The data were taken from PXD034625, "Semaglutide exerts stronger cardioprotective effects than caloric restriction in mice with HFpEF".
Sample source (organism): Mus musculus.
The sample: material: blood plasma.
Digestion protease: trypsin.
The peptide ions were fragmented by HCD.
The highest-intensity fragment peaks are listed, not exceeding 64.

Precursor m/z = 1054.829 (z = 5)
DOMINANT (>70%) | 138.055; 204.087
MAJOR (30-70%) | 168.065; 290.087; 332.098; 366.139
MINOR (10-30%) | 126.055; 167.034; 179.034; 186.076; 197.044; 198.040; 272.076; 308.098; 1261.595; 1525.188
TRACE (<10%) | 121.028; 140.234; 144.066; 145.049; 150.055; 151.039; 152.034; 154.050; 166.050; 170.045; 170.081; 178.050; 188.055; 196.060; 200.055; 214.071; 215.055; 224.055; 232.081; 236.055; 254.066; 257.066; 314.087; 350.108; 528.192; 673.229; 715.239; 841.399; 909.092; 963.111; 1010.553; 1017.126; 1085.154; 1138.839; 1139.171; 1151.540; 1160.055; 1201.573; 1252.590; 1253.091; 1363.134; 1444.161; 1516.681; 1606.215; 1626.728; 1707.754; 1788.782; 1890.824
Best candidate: none found